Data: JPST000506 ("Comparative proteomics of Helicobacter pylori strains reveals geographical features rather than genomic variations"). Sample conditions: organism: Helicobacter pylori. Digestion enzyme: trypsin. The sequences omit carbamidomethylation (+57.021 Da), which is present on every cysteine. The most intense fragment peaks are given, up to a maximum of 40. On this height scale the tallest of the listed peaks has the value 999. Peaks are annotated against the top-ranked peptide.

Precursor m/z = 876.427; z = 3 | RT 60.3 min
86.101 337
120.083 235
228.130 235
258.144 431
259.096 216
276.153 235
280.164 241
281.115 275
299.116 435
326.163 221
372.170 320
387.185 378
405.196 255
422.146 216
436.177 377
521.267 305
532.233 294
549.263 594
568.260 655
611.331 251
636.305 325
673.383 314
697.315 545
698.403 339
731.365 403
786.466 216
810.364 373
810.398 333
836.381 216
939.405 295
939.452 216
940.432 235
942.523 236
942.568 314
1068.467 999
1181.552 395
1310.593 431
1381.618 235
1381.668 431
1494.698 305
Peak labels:
- 276.15: y2
- 405.20: y3
- 568.26: y4
- 697.32: y5
- 810.40: y6
- 1068.47: y8
- 1181.55: y9
- 1310.59: y10
- 1381.62: y11
- 1494.70: y12
- 436.18: b4
- 549.26: b5
- 636.31: b6
- 258.14: y2-H2O
- 387.19: y3-H2O
- 532.23: b5-NH3
- 731.37: b7-H2O
- 521.27: a5
- 120.08: imm F
Peptide candidates: {"SSFNISLSPSLLAEIEEIEYEEK": "confident, 99%"}
Molecular formula: C117H183N25O43; Bonds covered: 13 of 22; Neutral mass: 2626.259 Da; Order not fixed by the main ion series: S1-N4, L7-L11, E22-K23